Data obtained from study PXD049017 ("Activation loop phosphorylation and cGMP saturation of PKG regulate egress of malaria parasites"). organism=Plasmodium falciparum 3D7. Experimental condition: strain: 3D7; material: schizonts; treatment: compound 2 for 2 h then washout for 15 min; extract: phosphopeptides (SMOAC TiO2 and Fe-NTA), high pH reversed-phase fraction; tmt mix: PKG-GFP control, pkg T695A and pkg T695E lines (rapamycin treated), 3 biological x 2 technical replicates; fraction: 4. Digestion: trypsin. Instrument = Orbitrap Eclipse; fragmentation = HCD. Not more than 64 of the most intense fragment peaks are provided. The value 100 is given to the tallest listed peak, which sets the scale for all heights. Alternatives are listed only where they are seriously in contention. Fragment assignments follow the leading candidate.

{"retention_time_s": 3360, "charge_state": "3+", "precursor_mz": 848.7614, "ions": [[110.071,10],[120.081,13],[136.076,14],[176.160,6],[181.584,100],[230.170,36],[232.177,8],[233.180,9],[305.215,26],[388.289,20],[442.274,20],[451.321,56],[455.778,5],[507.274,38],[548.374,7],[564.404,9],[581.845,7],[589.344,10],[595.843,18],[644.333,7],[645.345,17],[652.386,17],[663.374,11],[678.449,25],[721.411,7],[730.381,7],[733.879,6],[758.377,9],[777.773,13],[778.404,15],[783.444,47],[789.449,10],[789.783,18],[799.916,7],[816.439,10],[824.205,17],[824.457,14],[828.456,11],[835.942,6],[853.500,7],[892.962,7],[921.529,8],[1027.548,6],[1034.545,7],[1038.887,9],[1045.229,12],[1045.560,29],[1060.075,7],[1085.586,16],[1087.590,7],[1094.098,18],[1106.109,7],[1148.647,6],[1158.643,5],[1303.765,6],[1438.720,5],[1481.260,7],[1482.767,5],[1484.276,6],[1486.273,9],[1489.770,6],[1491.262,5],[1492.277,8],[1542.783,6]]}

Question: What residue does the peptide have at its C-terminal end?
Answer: K = lysine.

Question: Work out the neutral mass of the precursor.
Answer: Multiplying (m/z − 1.00728) by 3 gives a neutral mass of 2543.262 Da.

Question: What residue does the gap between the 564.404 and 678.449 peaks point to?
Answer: A difference of 114.045 is observed; it matches asparagine (N), residue mass 114.043.

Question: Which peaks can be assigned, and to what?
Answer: Imm-H = 110.07 | whole tag = 305.22 | y1 = 451.32 | b2 = 507.27 | y2 = 564.40 | b5(2+) = 595.84 | b3 = 644.33 | b6(2+) = 652.39 | y3 = 678.45 | a4 = 730.38 | b4 = 758.38 | b6 = 1303.77

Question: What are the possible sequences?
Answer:
  [TMTpro]-SDHNK[TMTpro]LS[Phospho]S[Phospho]NDNIK[TMTpro], very strong, 99%

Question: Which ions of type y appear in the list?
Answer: y1, y2 and y3.

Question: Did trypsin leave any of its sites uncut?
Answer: Total missed: 1 (after K5).